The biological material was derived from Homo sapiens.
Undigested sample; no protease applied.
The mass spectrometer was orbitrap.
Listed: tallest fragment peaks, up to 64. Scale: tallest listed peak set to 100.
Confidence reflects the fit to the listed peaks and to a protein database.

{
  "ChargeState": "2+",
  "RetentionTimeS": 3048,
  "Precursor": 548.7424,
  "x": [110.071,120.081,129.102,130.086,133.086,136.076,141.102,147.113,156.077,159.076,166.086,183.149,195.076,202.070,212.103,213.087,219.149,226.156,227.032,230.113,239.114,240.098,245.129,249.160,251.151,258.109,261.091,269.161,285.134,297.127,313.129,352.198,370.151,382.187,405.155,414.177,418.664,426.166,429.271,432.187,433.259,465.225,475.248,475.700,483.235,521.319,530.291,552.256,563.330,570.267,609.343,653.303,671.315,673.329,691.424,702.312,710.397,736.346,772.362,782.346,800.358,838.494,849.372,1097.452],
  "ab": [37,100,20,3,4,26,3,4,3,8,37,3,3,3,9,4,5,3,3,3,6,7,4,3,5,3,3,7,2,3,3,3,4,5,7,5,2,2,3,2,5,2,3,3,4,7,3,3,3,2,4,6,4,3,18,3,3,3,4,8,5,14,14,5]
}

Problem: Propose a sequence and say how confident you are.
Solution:
- PFHTSTEMF | 0.99

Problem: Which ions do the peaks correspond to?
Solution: 110.071 is H immonium | 120.081 is F immonium | 166.086 is y1 | 239.114 is internal HT | 245.129 is b2 | 261.091 is internal EM | 285.134 is internal FH | 297.127 is y2 | 382.187 is b3 | 426.166 is y3 | 465.225 is b4-18 | 483.235 is b4 | 552.256 is b5-18 | 570.267 is b5 | 653.303 is b6-18 | 671.315 is b6 | 772.362 is a7 | 782.346 is b7-18 | 800.358 is b7

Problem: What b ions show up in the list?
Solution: b2, b3, b4, b5, b6 and b7.

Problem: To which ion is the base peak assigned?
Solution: The signal at m/z 120.081 is annotated F immonium: the immonium ion of phenylalanine.

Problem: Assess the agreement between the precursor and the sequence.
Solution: Error +0.7 ppm vs. calculated m/z 548.7420.

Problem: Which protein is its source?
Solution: Short-chain dehydrogenase/reductase 3 (DHRS3, O75911), residues 219 to 227.